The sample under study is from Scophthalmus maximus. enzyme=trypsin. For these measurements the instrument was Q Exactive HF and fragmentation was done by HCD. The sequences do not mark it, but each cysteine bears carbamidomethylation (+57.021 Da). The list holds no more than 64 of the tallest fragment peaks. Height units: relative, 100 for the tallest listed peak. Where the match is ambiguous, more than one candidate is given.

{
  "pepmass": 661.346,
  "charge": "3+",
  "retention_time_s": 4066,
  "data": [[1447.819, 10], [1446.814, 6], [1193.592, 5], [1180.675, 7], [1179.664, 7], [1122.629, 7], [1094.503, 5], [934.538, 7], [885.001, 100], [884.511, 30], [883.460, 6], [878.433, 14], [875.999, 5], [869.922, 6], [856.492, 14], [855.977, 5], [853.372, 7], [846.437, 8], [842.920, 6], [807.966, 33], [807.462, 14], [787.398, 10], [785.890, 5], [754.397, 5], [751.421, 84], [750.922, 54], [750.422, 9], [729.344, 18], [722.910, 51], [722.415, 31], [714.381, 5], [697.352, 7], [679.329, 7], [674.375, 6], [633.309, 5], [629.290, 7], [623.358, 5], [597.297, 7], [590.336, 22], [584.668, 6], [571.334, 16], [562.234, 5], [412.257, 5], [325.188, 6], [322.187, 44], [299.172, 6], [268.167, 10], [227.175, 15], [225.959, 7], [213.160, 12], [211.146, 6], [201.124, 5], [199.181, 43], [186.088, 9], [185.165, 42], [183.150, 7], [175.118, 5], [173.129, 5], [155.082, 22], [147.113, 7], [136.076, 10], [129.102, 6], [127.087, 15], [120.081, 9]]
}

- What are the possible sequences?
  LLANLTVYIQHFAGM[+15.9949]M[+15.9949]K
Posterior probability: 0.99

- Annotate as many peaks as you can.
  199.181  a2
729.344  y12++
227.175  b2
878.433  y15++
136.076  imm Y
120.081  imm F
846.437  y15-CH4SO++
697.352  y12-CH4SO++
853.372  y7
147.113  y1
629.290  y10++
869.922  y15-NH3++
842.920  y14++
129.102  y1-H2O
785.890  y13++
412.257  b4
1094.503  y9